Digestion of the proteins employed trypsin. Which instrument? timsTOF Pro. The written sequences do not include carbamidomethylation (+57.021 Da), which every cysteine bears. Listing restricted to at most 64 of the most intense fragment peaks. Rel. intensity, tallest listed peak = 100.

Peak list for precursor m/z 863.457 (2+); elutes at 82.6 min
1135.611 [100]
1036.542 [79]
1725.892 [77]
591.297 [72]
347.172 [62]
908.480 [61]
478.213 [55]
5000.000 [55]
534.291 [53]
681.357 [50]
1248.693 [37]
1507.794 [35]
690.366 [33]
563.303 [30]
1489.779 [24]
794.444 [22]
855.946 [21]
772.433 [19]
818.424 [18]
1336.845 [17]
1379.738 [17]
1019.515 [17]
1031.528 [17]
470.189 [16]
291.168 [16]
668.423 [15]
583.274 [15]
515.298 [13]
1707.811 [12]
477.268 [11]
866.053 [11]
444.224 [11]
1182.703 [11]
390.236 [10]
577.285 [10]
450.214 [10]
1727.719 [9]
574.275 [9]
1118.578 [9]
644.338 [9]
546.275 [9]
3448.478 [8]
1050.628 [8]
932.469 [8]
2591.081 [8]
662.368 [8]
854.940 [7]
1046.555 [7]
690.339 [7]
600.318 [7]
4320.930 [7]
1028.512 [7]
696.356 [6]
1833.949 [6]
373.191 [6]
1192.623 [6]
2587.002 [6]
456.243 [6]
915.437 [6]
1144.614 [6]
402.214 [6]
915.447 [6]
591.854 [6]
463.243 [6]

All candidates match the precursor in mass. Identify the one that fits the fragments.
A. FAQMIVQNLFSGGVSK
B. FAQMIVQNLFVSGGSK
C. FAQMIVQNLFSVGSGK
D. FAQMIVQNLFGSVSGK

FAQMIVQNLFGSVSGK, labeled D. Matched b and y ions by option: 17 for A, 17 for B, 17 for C and 19 for D.

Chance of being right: 99%
Peak assignments: {"291.168": "y3", "390.236": "y4", "477.268": "y5", "534.291": "y6", "681.357": "y7", "794.444": "y8", "908.480": "y9", "1036.542": "y10", "1135.611": "y11", "1248.693": "y12", "1379.738": "y13", "1507.794": "y14", "347.172": "b3", "478.213": "b4", "591.297": "b5", "690.366": "b6", "818.424": "b7", "932.469": "b8", "1192.623": "b10", "1019.515": "y10-17", "1118.578": "y11-17", "1489.779": "y14-18", "574.275": "b5-17", "915.437": "b8-17", "563.303": "a5", "662.368": "a6", "854.940": "p-17^2+", "1725.892": "p", "373.191": "int. QMI"}